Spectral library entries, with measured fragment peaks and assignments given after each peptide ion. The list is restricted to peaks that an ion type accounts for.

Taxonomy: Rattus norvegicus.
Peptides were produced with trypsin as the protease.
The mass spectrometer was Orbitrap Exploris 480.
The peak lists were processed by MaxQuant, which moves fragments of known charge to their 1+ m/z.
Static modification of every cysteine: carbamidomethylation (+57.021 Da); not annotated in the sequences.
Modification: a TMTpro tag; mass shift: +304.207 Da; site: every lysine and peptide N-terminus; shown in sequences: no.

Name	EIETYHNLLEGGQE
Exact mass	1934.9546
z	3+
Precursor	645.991
mass | rel. int. | annotation
:-: | :-: | :-:
1304.679 | 30 | b8
1191.594 | 100 | b7
1077.550 | 20 | b6
940.494 | 30 | b5
802.417 | 5 | b11(2+)
777.430 | 17 | b4
676.384 | 7 | b3
434.256 | 4 | b1
259.092 | 14 | y2-NH3
252.108 | 6 | int HN
186.088 | 4 | int GQ
148.060 | 17 | y1
136.076 | 23 | immonium Y
115.050 | 8 | int GG
110.071 | 47 | immonium H
Confidence in the match: 99%

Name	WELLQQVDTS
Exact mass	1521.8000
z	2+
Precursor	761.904
mass | rel. int. | annotation
:-: | :-: | :-:
1102.616 | 7 | b6
974.560 | 26 | b5
846.502 | 49 | b4
818.508 | 6 | a4
733.418 | 100 | b3
705.423 | 6 | a3
620.335 | 52 | b2
592.339 | 2 | a2
491.293 | 10 | b1
463.297 | 4 | a1
403.181 | 4 | y4-H2O
370.206 | 2 | int LQQ
343.160 | 3 | int QVD
305.213 | 6 | tag ion
304.113 | 9 | y3-H2O
257.123 | 6 | int QQ
242.149 | 9 | int LQ
217.081 | 15 | int DT
215.102 | 2 | int VD
207.097 | 9 | y2
189.087 | 5 | y2-H2O
159.091 | 4 | immonium W
Confidence in the match: 99%